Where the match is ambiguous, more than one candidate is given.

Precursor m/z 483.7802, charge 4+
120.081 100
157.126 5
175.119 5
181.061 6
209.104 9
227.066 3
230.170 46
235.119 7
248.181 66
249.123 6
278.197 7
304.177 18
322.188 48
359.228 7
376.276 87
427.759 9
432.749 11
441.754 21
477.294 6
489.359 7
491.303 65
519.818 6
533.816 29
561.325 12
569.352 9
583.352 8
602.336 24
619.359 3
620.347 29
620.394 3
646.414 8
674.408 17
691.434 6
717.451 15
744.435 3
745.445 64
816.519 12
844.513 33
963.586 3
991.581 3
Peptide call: [+229.1629]-LAHPFSLAVFEDK[+229.1629]
Confidence: near certain, 99%
Molecular formula: C86[13C]8H144N18[15N]2O23 | Share of listed intensity explained: 53% | Cleavages seen: 6 of 12
Fragment matches:
376.276: y1
491.303: y2
620.347: y3
441.754: b6^2
533.816: b8^2
583.352: b9^2
602.336: y3-H2O
432.749: b6-H2O^2
209.104: internal AH
235.119: internal HP
120.081: immonium F
230.170: tag ion

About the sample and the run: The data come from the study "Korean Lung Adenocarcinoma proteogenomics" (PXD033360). The sample is from Homo sapiens. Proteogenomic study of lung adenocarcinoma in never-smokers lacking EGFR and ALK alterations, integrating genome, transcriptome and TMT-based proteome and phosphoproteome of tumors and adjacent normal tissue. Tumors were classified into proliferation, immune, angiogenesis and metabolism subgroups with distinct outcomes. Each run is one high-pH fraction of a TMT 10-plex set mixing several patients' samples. Conditions of this sample: material: lung tissue; clinical group: never-smoker lung adenocarcinoma without EGFR or ALK alteration; extract: tryptic peptides, high-pH reversed-phase fraction, global proteome; fraction: 20. Enzyme: trypsin. Recorded with HCD fragmentation (instrument: Q Exactive).